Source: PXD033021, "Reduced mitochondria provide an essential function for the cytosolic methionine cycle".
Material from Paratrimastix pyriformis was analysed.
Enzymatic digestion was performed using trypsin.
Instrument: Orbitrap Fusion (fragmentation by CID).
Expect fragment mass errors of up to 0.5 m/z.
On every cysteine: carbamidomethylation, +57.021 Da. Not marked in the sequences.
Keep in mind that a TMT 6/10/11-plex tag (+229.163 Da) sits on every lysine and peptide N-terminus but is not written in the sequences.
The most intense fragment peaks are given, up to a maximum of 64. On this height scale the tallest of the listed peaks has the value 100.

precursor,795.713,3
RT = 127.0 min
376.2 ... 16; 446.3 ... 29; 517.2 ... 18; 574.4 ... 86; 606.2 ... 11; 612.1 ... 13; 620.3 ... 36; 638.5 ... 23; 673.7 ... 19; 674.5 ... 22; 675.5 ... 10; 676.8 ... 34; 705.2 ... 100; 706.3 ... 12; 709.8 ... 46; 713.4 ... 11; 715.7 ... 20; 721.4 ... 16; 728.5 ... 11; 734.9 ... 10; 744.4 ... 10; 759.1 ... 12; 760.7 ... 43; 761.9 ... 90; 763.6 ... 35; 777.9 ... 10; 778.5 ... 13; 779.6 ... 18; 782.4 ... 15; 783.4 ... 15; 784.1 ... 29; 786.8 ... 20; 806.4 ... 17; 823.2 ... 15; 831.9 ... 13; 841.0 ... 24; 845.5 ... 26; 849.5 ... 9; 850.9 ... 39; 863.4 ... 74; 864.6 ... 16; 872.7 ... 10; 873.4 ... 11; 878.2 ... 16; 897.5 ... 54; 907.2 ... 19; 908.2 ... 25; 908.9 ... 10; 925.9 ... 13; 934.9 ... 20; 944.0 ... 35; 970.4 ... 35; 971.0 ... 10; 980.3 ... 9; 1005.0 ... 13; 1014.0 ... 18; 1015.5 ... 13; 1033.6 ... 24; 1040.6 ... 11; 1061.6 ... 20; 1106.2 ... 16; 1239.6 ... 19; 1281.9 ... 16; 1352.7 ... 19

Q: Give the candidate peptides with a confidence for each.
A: SENMECCVIGLGTMGASLAR [99%]

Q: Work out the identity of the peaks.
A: {"b10^2 or y7": 705.2, "b11^2": 761.9, "y6": 574.4, "y9": 863.4, "b14-H2O^2": 897.5, "b8^2": 620.3, "y18^2 or b16^2": 970.4, "y4 or b2": 446.3, "y9-H2O": 845.5, "b13^2": 841.0, "y11": 1033.6, "b18-H2O^2": 1061.6, "b15^2": 934.9, "b8": 1239.6, "b9": 1352.7, "y5 or y11^2": 517.2, "b17^2": 1014.0, "y8": 806.4, "y9 13C": 864.6, "b19^2": 1106.2, "y15^2": 783.4, "b13-H2O^2": 831.9, "b15-H2O^2": 925.9, "b17-H2O^2": 1005.0}

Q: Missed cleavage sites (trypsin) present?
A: None.